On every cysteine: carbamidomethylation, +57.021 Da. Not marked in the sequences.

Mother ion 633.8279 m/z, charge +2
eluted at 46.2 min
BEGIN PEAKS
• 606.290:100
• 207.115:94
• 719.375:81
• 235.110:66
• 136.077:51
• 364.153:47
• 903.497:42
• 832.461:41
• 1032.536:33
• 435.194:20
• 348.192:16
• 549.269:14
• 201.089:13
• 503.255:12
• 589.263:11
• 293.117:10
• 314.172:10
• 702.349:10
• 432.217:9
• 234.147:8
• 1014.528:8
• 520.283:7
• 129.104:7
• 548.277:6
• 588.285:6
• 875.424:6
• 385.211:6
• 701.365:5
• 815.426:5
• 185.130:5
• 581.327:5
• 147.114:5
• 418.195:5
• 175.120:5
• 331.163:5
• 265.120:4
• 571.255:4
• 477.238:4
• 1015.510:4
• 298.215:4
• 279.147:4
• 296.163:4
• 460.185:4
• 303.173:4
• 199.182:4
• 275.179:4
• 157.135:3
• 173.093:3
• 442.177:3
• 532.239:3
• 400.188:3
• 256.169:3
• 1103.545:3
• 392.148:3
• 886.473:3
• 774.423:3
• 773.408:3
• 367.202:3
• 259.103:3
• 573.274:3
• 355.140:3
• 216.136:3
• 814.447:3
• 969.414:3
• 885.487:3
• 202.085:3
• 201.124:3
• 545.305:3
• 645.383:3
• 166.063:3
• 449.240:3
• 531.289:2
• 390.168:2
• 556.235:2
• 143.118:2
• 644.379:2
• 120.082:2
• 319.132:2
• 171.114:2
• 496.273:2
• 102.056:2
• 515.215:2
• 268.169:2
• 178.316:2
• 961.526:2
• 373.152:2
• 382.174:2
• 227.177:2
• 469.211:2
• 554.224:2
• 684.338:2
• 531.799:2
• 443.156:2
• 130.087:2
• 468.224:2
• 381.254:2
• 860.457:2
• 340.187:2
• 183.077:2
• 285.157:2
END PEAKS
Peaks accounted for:
102.06 → immonium E
129.10 → y1-H2O
130.09 → y1-NH3
136.08 → immonium Y
143.12 → internal-LG-CO
147.11 → y1
157.14 → internal-AL-CO
171.11 → internal-LG
173.09 → internal-EA-CO
183.08 → internal-EA-H2O
185.13 → internal-AL
199.18 → internal-LL-CO
201.09 → internal-EA
202.09 → internal-NS
207.12 → a2
216.14 → y2-H2O
227.18 → internal-LL
234.15 → y2
235.11 → b2
265.12 → internal-YE-CO
285.16 → internal-LGN
293.12 → internal-YE
296.16 → internal-EAL-H2O
298.22 → internal-ALL
314.17 → internal-EAL
331.16 → y3-NH3
348.19 → y3
364.15 → b3
373.15 → internal-GNSN
418.20 → y4-NH3
435.19 → b4
477.24 → internal-YEAL
520.28 → a5
532.24 → y5-NH3
548.28 → b5
549.27 → y5
588.29 → y6-H2O
589.26 → y6-NH3
606.29 → y6
701.37 → y7-H2O
702.35 → y7-NH3
719.38 → y7
814.45 → y8-H2O
815.43 → y8-NH3
832.46 → y8
885.49 → y9-H2O
886.47 → y9-NH3
903.50 → y9
1014.53 → y10-H2O
1015.51 → y10-NH3
1032.54 → y10
Possible peptides:
- AYEALLGNSNSK (high, 99%)
PTMs: none | Chemical formula: C54H87N15O20 | Matched intensity: 84% | Cleavages seen: 9 of 11 | Order not fixed by the main ion series: A1-Y2, N8-S9

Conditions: Digestion protease: trypsin. Spectra from Orbitrap Fusion Lumos, fragmentation method HCD.